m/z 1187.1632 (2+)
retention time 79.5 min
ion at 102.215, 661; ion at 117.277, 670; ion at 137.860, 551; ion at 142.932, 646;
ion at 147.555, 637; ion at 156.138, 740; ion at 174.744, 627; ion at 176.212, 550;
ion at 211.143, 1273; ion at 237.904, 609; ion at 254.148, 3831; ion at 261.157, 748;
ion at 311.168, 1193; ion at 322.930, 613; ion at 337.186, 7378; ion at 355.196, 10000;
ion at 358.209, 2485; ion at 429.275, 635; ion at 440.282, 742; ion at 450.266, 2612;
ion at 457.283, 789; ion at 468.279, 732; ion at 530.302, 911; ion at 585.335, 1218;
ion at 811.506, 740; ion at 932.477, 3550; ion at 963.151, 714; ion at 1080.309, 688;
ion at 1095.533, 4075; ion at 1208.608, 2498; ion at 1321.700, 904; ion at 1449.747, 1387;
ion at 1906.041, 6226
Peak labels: int IP 211.143; b(2) 254.148; int LF 261.157; b(3)-H2O 337.186; b(3) 355.196; int PLF 358.209; a(4) 440.282; b(4)-H2O 450.266; b(4) 468.279; y(4) 530.302; int PLFVQ 585.335; y(8) 932.477; y(9) 1095.533; y(10) 1208.608; y(11) 1321.700; y(12) 1449.747; y(16) 1906.041
Proposed peptides:
* [Delta:H(2)C(2)]-LNTIPLFVQLLYSSVENIQR, 0.40
Observed mass: 2372.312 Da

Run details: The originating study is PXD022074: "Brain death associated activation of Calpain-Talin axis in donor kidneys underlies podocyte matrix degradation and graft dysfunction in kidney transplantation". The sample was taken from Homo sapiens. Peptides were produced with trypsin as the protease. MS used: Q Exactive HF.